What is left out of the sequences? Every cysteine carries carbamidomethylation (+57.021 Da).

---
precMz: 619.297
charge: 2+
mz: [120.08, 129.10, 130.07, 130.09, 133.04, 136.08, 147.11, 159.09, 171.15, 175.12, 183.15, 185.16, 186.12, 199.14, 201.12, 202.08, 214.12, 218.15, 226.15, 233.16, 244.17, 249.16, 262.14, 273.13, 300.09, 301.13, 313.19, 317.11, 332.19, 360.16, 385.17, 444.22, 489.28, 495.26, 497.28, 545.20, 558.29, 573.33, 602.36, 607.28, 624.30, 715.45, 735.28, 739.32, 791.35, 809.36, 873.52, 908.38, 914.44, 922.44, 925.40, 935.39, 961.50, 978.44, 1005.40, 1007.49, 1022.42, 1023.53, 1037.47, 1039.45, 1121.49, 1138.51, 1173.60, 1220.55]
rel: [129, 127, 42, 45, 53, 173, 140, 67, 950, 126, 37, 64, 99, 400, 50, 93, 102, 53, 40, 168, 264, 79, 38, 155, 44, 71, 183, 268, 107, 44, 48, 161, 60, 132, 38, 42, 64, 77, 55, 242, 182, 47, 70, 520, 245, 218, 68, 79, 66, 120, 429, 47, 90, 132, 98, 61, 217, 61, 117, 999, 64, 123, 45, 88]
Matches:
1. VVNWDEYNAK (99%)
PTMs: none; Molecular formula: C56H80N14O18; Calculated monoisotopic mass: 1236.5775 Da; Explained intensity: 59%; Precursor neutral mass: 1236.579 Da
Fragment annotation: 1039.45 (y8) | 171.15 (a2) | 739.32 (y6) | 925.40 (y7) | 199.14 (b2) | 1022.42 (y8-NH3) | 313.19 (b3) | 624.30 (y5) | 136.08 (Imm-Y) | 273.13 (internal NW-CO) | 147.11 (y1) | 495.26 (y4) | 129.10 (y1-H2O) | 1138.51 (y9) | 332.19 (y3) | 214.12 (internal VN) | 186.12 (internal VN-CO) | 908.38 (y7-NH3) | 301.13 (internal NW) | 159.09 (Imm-W) | 1121.49 (y9-NH3) | 218.15 (y2) | 201.12 (y2-NH3) | 130.09 (y1-NH3) | 545.20 (internal NWDE)

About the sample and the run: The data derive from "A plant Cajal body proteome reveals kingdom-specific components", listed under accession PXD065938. The origin of the sample is Nicotiana benthamiana. The sample: material: leaf nuclear fractions and isolated Cajal bodies; extract: fluorescence-activated sorted nuclei and particles, crosslink reversed; method: label-free, Orbitrap Exploris 480, top20 HCD; pooled peak list. The sample was digested using trypsin. Charge deconvolution was applied to those fragments whose charge was readable.